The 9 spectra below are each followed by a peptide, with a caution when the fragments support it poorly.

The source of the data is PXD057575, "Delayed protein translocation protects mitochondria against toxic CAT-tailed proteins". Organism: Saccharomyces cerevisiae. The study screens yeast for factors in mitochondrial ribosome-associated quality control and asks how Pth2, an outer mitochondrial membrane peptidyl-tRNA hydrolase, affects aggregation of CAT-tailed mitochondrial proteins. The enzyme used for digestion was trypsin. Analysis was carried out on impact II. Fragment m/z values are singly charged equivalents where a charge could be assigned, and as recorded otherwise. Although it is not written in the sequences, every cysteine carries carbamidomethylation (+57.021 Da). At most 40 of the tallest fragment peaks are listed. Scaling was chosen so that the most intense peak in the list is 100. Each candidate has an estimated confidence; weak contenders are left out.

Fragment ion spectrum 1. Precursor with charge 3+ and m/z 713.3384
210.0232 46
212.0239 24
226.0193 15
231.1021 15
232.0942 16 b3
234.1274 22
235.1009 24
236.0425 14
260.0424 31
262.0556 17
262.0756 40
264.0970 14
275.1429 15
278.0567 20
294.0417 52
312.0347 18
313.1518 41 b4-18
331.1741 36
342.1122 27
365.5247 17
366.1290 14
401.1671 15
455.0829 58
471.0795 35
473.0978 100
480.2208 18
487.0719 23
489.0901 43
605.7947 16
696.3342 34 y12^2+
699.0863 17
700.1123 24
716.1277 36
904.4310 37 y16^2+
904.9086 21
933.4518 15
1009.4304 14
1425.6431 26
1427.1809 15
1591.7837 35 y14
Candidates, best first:
  SGSVSESITETDDPKTEEVK (prob. 60%)

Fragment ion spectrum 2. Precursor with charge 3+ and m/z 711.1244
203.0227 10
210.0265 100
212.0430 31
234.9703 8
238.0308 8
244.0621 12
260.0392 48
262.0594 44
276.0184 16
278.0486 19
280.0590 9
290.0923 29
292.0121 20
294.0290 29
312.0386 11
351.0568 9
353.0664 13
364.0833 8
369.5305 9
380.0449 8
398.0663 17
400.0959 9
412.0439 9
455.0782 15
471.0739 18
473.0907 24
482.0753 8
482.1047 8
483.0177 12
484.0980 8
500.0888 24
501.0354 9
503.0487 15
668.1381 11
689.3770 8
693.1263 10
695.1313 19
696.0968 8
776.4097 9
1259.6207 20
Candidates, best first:
  IEIIQGLKLIPGQIKQVLK (prob. 60%)

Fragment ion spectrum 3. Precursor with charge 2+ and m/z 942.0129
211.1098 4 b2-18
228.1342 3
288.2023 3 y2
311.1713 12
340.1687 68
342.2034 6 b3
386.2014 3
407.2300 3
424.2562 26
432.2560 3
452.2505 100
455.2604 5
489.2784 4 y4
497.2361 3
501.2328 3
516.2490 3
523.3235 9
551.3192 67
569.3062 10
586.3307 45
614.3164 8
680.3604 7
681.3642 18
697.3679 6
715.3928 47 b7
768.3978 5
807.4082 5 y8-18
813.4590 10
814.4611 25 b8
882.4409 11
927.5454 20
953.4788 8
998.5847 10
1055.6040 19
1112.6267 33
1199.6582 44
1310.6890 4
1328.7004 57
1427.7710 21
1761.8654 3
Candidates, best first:
  DLLSGKTVMIAAHGNSLR (prob. 90%)
Modified residues: none
Chemical formula: C80H139N25O25S
Mass error: +0.9 ppm
Share of listed intensity explained: 13%
Bonds covered: 5 of 17

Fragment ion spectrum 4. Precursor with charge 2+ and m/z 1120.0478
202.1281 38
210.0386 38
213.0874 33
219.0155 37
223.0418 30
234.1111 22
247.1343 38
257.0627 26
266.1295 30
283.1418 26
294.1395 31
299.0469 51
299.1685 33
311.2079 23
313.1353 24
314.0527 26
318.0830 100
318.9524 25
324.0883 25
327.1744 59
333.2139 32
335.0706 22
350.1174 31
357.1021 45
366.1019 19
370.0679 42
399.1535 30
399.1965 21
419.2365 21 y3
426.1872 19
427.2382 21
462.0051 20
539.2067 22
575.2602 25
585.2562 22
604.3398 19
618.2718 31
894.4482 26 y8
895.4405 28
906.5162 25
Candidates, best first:
  GTVSDDISSLLQESLGSMPFR (prob. 60%)

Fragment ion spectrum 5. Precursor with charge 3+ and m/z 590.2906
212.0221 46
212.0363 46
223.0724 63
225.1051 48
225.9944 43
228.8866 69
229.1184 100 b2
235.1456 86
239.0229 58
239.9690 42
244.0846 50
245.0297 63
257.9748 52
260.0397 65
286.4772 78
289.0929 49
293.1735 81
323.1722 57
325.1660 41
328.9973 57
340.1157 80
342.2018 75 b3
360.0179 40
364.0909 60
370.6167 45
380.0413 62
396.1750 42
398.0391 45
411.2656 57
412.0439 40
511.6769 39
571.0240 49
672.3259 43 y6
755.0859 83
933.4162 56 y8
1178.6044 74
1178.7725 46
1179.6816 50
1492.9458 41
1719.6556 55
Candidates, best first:
  LDLISFFTCGPDEVR (prob. 90%)
Modified residues: only the fixed ones
Chemical formula: C79H121N19O25S
Mass error: -0.1 ppm
Share of listed intensity explained: 12%
Bonds covered: 4 of 14

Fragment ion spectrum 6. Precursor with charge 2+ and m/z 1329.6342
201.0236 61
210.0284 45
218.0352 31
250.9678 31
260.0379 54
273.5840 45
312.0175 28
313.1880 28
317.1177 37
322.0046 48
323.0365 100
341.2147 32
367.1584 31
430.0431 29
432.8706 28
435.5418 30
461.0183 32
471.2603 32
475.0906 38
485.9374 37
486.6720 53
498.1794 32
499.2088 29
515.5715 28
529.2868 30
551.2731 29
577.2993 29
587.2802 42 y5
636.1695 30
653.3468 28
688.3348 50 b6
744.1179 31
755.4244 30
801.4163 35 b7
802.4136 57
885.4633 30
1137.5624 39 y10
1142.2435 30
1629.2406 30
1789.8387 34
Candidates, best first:
  AYPDLQIAYLDEEPPLNEGEEPR (prob. 60%)

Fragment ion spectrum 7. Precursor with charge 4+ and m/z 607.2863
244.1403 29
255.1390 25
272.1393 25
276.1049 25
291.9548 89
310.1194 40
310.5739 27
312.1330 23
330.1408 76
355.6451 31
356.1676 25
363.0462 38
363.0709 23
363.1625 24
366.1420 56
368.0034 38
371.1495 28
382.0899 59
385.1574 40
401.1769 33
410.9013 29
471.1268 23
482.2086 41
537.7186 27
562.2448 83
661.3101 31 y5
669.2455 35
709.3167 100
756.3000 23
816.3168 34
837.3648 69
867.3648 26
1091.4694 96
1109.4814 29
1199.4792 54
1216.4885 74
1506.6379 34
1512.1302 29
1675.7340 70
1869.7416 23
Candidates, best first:
  QQQQQEQLQQNQQQEEQQK (prob. 50%)

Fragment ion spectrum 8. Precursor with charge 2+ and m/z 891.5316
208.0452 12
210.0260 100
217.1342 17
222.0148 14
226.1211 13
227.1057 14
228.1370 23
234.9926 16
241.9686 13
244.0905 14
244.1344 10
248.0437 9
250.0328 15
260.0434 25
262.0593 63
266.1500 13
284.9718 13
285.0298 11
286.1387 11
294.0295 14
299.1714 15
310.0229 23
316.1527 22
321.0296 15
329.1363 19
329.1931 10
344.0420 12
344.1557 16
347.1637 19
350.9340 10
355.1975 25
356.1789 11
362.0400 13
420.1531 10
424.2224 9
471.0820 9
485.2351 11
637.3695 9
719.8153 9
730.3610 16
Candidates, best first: none found

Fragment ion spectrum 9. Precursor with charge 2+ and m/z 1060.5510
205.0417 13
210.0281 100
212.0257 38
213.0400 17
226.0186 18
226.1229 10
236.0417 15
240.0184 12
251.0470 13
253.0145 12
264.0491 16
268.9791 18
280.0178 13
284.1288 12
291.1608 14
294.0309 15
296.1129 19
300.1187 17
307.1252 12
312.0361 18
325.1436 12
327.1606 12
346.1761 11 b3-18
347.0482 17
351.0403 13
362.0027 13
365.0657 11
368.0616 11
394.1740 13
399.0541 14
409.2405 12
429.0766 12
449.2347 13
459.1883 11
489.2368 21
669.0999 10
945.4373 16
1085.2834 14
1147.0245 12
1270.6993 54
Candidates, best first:
  YVTAWSSSLKHKVEHGYK (prob. 45%)